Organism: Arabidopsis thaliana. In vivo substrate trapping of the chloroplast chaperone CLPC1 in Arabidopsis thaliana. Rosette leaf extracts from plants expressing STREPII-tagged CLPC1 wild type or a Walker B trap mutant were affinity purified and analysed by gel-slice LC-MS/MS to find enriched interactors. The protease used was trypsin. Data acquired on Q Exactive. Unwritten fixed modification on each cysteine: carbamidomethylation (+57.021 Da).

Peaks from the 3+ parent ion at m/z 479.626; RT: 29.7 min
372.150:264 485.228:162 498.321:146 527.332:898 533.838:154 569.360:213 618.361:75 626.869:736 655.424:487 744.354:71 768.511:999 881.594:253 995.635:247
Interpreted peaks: 768.511 y7, 527.332 y5, 626.869 y12++, 655.424 y6, 372.150 int. DAAN, 881.594 y8, 995.635 y9, 569.360 y11++, 533.838 y10++, 498.321 y9++, 618.361 y12-NH3++
Candidates: {"AIDAANILKPALAR": "firm, 99%"}
PTMs: none | Chemical formula: C64H113N19O18 | Calculated mass: 1435.8511 Da | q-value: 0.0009 | Precursor neutral mass: 1435.856 Da | Residues the ladder does not order: A1-I2, P10-R14